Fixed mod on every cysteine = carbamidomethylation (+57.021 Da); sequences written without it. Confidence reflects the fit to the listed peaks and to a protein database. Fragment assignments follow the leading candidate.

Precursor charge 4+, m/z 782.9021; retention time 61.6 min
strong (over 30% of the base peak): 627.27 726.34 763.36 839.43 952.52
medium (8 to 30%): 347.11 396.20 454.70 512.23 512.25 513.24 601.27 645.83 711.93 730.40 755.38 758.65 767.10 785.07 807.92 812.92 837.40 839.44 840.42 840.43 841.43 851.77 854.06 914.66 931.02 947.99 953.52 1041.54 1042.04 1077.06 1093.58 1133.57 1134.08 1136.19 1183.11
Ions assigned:
mz,ion
512.23,y4
627.27,y5
726.34,y6
839.43,y7
952.52,y8
947.99,y15++
1041.54,y17++
1077.06,y18++
1134.08,y19++
1183.11,y20++
763.36,b6
755.38,b13++
396.20,b4-H2O
1136.19,b19-H2O++
953.52,y8 M+1
Assignment: VLNSYWVNADAIYKYFEVILVDPMHK with an M+1 precursor
Confidence: fair

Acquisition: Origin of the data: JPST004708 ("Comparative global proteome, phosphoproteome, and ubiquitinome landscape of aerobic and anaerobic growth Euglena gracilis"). Species: Euglena gracilis. Experimental condition: strain: NIES-48; material: cells; treatment: anaerobic (sealed, dark, no shaking, 2 days); medium: nitrogen-free modified Cramer-Myers medium pH 3.5; extract: K-epsilon-GG ubiquitin remnant peptide enrichment; method: timsTOF HT, 60 min gradient, DDA. The protease here was trypsin. The fragment scans are low resolution (about ±0.5 m/z).